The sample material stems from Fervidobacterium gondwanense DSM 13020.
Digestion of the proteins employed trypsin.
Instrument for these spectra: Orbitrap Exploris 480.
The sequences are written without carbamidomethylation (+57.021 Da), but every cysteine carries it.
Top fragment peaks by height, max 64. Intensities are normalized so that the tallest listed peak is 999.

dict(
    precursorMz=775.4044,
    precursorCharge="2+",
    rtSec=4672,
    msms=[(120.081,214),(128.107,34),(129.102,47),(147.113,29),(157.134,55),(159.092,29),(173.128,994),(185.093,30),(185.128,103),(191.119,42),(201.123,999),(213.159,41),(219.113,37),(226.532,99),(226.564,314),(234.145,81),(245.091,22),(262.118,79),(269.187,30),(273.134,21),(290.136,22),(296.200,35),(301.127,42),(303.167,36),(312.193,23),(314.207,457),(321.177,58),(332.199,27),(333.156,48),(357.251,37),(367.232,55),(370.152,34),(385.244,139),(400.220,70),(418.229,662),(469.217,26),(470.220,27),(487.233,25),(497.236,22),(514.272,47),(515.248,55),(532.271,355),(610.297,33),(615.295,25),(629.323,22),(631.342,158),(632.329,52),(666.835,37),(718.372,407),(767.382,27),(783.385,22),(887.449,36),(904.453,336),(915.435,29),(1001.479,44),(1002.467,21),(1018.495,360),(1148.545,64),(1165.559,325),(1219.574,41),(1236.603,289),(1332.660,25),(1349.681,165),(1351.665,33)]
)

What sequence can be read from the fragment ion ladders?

The precursor's neutral mass is 1548.794 Da, given m/z 775.4044 and charge 2+.

The y-ion series, read from the C-terminus, with a start of 19.018 (water plus a proton):
y1 147.113: +128.095 = K
y2 234.145: +87.032 = S
y3 321.177: +87.032 = S
y4 418.229: +97.052 = P
y5 532.271: +114.042 = N
y6 631.342: +99.071 = V
y7 718.372: +87.030 = S
y8 904.453: +186.081 = W
y9 1018.495: +114.042 = N
y10 1165.559: +147.064 = F
y11 1236.603: +71.044 = A
y12 1349.681: +113.078 = L/I
From the last y ion up to MH+: 200.12 = possibly L/I + S, or T + V (order not shown)

The b-ion series, read from the N-terminus, with a start of 1.007 (one proton):
b2 201.123: +200.116 = possibly L/I + S, or T + V (order not shown)
b3 314.207: +113.084 = L/I
b4 385.244: +71.037 = A

Partial sequence: [gap 200.116]LAFNWSVNPSSK. L is written for L/I.

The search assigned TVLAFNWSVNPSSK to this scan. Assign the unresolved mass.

200.116 = TV (calculated 200.116)
Peptide mass: 1548.794 Da (calculated).

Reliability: 0.99
Ions assigned:
| m/z | ion |
|---|---|
| 147.113 | y1 |
| 234.145 | y2 |
| 321.177 | y3 |
| 418.229 | y4 |
| 532.271 | y5 |
| 631.342 | y6 |
| 718.372 | y7 |
| 904.453 | y8 |
| 1018.495 | y9 |
| 1165.559 | y10 |
| 1236.603 | y11 |
| 1349.681 | y12 |
| 201.123 | b2 |
| 314.207 | b3 |
| 385.244 | b4 |
| 129.102 | y1-H2O |
| 303.167 | y3-H2O |
| 400.220 | y4-H2O |
| 515.248 | y5-NH3 |
| 1148.545 | y10-NH3 |
| 1219.574 | y11-NH3 |
| 1332.660 | y12-NH3 |
| 666.835 | y12-NH3^2+ |
| 296.200 | b3-H2O |
| 367.232 | b4-H2O |
| 629.323 | b6-NH3 |
| 173.128 | a2 |
| 357.251 | a4 |
| 157.134 | int(LA-CO) |
| 185.093 | int(PS) |
| 185.128 | int(LA) |
| 191.119 | int(AF-CO) |
| 213.159 | int(VL) |
| 219.113 | int(AF) |
| 262.118 | int(FN) |
| 273.134 | int(NW-CO) |
| 301.127 | int(NW) |
| 332.199 | int(LAF) |
| 333.156 | int(AFN) |
| 487.233 | int(NWSV) |
| 120.081 | imm F |
| 159.092 | imm W |